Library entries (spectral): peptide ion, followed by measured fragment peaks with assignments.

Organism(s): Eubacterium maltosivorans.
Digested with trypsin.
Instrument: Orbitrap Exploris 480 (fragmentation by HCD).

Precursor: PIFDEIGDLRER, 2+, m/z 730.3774
125.0672:4.9
166.9209:4.3
175.1192:30.8 "y1"
183.1489:94.1 "a2"
211.1434:46.1 "b2"
263.1034:4.4 "internal-FD"
287.1717:4.4
304.1619:7.4 "y2"
358.2137:8.2 "b3"
392.1470:11.2 "internal-FDE"
399.2316:8.9 "internal-LRE"
429.7415:11.3 "y7^2+"
473.2379:29.4 "b4"
479.8583:5.3
485.2582:10.6 "y8-H2O^2+"
494.2633:100.0 "y8^2+"
513.3073:7.1
551.7773:5.4 "y9^2+"
555.3344:5.7 "y4-H2O"
556.3195:11.3 "y4-NH3"
573.3461:65.4 "y4"
574.3360:5.1
584.2741:5.5 "b5-H2O"
602.2821:22.1 "b5"
625.3109:44.1 "y10^2+"
681.8515:21.7 "y11^2+"
688.3733:8.4 "y5"
715.3662:9.1 "b6"
721.3825:30.2 "parent-H2O^2+"
721.8704:41.0 "parent-NH3^2+"
727.3922:4.7 "y6-H2O"
728.3662:24.5 "y6-NH3"
745.3938:21.4 "y6"
841.4509:10.8 "y7-NH3"
858.4791:12.0 "y7"
887.4103:29.6 "b8"
969.5151:9.5 "y8-H2O"
970.4944:10.2 "y8-NH3"
987.5156:13.6 "y8"
1085.5233:17.6 "y9-NH3"
1093.5173:8.8
1102.5524:8.4 "y9"
1189.5989:7.7
1207.6072:5.7
1231.6151:16.9 "y10-H2O"
1232.5800:44.9 "y10-NH3"
1249.6106:19.0 "y10"
1257.6373:8.9
1258.6732:6.8
1285.6425:19.4 "b11"
1286.6864:7.6
1303.6653:8.0
1345.6620:6.0 "y11-NH3"
1417.3096:5.2
1479.2308:5.5
Probability: 99%